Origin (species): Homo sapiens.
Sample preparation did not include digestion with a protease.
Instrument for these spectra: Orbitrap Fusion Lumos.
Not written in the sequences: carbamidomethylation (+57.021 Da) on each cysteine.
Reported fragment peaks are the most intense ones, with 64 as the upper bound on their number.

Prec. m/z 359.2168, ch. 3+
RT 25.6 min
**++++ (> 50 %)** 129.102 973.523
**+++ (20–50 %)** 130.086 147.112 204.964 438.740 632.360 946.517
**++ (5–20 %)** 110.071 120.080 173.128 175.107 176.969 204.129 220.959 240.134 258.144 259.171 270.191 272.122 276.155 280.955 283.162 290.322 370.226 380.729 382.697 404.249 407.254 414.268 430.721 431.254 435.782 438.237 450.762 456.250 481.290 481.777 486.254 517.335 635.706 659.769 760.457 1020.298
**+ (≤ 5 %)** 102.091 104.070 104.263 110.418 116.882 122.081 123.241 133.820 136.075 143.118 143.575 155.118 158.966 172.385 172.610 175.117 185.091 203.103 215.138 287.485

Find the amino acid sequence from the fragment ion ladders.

A precursor at m/z 359.2168 with charge 3+ means a neutral mass of 1074.629 Da.

With water plus a proton (19.018) as the starting point, the y ladder from the C-terminus reads:
y1 147.112: +128.094 = K
y2 276.155: +129.043 = E
y3 404.249: +128.094 = K
y4 517.335: +113.086 = L/I
y5 632.360: +115.025 = D
y6 760.457: +128.097 = K
Step from the final y ion to the whole peptide (MH+): 315.18 = a gap (residues unknown)

Together the steps give {315.18}KDLKEK, with each open stretch written as its mass. Any L could be I.

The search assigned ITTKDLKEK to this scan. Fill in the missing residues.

The gap of 315.18 is ITT, calculated 315.179.
The peptide's calculated mass is 1074.628 Da.

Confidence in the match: almost certain
What each peak is: y1-H2O 129.102, y5 632.360, y1-NH3 130.086, y1 147.112, y6 760.457, y8++ 481.777, y3 404.249, y2-H2O 258.144, y7++ 431.254, y4 517.335, y6++ 380.729, y2 276.155, int. DLKE 486.254, y4++ 259.171, b2 215.138